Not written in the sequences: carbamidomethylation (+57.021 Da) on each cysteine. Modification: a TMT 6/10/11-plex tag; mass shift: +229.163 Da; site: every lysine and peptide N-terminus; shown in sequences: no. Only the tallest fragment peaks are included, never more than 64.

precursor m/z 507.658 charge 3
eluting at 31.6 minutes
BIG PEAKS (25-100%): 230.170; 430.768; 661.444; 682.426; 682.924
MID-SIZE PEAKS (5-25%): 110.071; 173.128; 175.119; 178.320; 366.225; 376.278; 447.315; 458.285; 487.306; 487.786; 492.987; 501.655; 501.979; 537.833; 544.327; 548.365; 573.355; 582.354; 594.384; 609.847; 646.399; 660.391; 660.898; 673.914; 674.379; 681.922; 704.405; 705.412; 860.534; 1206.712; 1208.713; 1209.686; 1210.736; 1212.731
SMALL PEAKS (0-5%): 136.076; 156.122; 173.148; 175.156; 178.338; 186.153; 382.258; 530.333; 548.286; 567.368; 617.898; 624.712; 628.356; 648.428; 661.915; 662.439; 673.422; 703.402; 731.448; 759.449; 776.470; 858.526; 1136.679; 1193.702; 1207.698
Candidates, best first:
- GTKDLTAK 0.99
Modifications: only the fixed ones; Chemical formula: C59[13C]12H124N13[15N]3O19; Monoisotopic mass: 1519.9542 Da; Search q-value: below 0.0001; Neutral mass: 1519.952 Da; Residues the ladder does not order: none
Peak assignments: y1 at 376.28 | y2 at 447.32 | y3 at 548.37 | y4 at 661.44 | y5 at 776.47 | y6^2 at 567.37 | y7^2 at 617.90 | b4 at 860.53 | b4^2 at 430.77 | b5^2 at 487.31 | b6^2 at 537.83 | b7^2 at 573.36 | y5-NH3 at 759.45 | parent-H2O^3 at 501.66 | parent-NH3^3 at 501.98 | cleaved tag at 230.17

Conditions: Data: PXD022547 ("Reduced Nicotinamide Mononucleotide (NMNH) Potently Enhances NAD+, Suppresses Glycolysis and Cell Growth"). This sample is of Homo sapiens origin. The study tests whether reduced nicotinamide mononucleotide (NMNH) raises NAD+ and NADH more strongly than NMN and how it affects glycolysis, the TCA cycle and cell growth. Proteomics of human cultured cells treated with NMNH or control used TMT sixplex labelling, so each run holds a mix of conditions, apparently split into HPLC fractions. Recorded for this sample: material: cultured cells. The protein sample was treated with trypsin for digestion. The instrument in this experiment was Orbitrap Fusion Lumos; ions were fragmented by HCD.